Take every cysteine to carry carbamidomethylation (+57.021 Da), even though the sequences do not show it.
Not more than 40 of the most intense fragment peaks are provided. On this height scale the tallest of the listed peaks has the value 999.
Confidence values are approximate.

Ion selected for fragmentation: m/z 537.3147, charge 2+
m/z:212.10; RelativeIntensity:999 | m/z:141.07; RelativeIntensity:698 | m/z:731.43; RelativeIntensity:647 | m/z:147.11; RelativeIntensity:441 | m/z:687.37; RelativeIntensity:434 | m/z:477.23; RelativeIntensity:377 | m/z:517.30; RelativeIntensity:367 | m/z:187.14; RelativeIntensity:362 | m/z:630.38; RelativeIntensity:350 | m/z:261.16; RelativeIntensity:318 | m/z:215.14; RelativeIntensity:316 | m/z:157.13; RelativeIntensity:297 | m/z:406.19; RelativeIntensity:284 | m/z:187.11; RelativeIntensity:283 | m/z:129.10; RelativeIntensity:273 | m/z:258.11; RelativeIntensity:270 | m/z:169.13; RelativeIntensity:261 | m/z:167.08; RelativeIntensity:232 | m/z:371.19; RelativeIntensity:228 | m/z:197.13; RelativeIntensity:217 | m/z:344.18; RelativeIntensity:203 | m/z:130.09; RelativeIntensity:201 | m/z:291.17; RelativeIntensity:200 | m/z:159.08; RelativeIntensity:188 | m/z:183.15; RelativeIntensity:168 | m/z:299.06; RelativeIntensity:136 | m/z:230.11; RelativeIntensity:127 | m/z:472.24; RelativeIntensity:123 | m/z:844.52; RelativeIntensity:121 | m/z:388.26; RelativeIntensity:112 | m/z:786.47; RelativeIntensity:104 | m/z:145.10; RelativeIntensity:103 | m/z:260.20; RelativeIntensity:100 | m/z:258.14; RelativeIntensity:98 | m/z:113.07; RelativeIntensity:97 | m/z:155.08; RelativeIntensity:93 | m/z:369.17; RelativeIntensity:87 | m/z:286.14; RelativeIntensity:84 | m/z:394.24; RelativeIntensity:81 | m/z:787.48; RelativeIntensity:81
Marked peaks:
y1: 147.11
y2: 260.20
y3: 388.26
y4: 517.30
y5: 630.38
y6: 731.43
y7: 844.52
b2: 159.08
b3: 230.11
y1-H2O: 129.10
y1-NH3: 130.09
b2-H2O: 141.07
b3-H2O: 212.10
int(LT-CO): 187.14
int(LT-H2O): 197.13
int(LT): 215.14
int(EQ): 258.11
int(TIE): 344.18
int(IEQ): 371.19
int(TIEQ): 472.24
Sequence: GTALTIEQIK - 99%
Formula: C47H84N12O16; Theoretical neutral mass: 1072.6128 Da; Mass error: +1.9 ppm; Bond coverage: 8 of 9; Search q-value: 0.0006; Order taken from the database: G1-T2

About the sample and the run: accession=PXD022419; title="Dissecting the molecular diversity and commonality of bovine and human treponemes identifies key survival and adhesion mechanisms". Recorded for this sample: material: cell pellet. Digestion enzyme: trypsin. Analysis was carried out on Q Exactive.